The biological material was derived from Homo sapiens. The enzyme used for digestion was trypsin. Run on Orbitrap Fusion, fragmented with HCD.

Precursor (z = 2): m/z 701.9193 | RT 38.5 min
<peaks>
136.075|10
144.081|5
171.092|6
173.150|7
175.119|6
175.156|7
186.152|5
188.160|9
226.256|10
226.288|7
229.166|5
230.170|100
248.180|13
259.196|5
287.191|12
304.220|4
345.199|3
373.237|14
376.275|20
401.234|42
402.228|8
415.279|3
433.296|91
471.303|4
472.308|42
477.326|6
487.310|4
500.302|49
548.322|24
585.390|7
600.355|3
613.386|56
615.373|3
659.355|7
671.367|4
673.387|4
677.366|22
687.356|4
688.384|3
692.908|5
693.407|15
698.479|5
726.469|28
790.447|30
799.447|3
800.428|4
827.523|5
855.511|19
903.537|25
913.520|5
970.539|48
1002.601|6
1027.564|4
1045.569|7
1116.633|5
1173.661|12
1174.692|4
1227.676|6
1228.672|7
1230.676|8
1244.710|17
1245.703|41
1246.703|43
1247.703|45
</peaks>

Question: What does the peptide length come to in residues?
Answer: Length: 9 residues.

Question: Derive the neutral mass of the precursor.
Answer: 1401.824 Da, where the mass equals 2 times (m/z − 1.00728).

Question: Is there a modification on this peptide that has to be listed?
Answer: Yes, report a TMT 6/10/11-plex tag on the N-terminus and a TMT 6/10/11-plex tag on K9.

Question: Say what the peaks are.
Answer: y1 +K[TMT6plex] at 376.275, y2 +G at 433.296, y3 +D at 548.322, y4 +E at 677.366, y5 +L at 790.447, y6 +L at 903.537, y7 +V at 1002.601, b1 +[TMT6plex]-G at 287.191, b2 +N at 401.234, b3 +V at 500.302, b4 +L at 613.386, b5 +L at 726.469, b6 +E at 855.511, b7 +D at 970.539, b8 +G at 1027.564, y4-H2O at 659.355, a1 at 259.196, a2 at 373.237, a3 at 472.308, a4 at 585.390, a5 at 698.479, a6 at 827.523, precursor-H2O 2+ at 692.908, precursor-NH3 2+ at 693.407, whole tag at 230.170

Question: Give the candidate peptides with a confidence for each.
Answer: [TMT6plex]-GNVLLEDGK[TMT6plex]
Match probability: 0.99
Alternatives: none found